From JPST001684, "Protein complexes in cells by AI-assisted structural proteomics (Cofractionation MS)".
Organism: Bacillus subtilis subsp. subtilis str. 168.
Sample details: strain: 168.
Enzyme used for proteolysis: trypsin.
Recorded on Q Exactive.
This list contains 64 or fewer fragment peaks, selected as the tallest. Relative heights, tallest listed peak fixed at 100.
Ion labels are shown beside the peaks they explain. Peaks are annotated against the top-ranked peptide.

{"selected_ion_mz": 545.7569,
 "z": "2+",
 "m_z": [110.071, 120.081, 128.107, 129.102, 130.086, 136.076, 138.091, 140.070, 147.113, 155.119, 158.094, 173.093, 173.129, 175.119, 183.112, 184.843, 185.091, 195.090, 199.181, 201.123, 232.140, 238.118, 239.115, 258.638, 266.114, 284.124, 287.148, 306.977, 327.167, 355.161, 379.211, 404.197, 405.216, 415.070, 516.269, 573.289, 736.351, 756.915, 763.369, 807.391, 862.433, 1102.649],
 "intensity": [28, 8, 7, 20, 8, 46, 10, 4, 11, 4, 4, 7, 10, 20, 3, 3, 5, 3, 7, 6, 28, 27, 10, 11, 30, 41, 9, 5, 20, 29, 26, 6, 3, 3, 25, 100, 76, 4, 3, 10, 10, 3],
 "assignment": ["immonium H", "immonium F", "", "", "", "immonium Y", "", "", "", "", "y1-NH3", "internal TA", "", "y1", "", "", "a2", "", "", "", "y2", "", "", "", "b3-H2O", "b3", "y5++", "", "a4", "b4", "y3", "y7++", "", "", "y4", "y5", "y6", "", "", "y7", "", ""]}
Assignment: [Gln->pyro-Glu]-QTAAYGHFGR
Posterior probability: 0.99
Other possibilities: nothing close
Calculated monoisotopic mass: 1089.4992 Da | Explained intensity: 75% | Observed mass: 1089.499 Da